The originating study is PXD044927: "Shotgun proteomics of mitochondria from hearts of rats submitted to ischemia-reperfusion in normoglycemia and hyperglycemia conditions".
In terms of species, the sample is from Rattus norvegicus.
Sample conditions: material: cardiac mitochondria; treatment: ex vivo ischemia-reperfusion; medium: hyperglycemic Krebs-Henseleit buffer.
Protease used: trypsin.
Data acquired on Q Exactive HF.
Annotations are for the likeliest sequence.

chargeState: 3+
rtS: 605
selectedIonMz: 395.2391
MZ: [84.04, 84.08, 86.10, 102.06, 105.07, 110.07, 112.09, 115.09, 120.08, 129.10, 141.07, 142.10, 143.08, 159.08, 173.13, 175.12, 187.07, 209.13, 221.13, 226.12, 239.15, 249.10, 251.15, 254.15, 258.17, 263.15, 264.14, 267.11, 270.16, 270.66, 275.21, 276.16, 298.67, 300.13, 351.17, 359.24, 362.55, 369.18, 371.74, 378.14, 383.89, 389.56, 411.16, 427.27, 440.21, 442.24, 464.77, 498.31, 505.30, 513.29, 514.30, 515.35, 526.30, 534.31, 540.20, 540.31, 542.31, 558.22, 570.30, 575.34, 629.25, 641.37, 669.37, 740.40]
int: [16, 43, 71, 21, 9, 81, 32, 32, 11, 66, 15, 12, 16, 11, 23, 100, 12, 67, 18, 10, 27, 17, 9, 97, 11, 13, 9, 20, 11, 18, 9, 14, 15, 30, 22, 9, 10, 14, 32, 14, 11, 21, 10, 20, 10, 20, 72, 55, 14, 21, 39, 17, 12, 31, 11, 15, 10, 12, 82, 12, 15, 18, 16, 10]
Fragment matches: {"175.12": "y1", "570.30": "b6", "464.77": "y9++", "86.10": "imm L/I", "498.31": "y4-NH3", "371.74": "y7++", "112.09": "imm R-NH3", "534.31": "y10-NH3++", "239.15": "b2-NH3", "102.06": "imm E", "389.56": "precursor-NH3+++", "427.27": "y3-NH3", "442.24": "b4", "641.37": "a7", "515.35": "y4", "84.04": "imm E-H2O", "669.37": "b7", "505.30": "b10++", "120.08": "b2-NH3++", "258.17": "y4++", "542.31": "a6", "740.40": "b8"}
Sequence: VRGEAGVALRR
How sure: 99%
Modifications: none
Formula: C49H90N20O14
Bond coverage: 6 of 10
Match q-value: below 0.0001
Protein: Tripartite motif-containing protein 72 (Trim72, A0JPQ4)
Taxon: Rattus norvegicus
Neutral mass: 1182.695 Da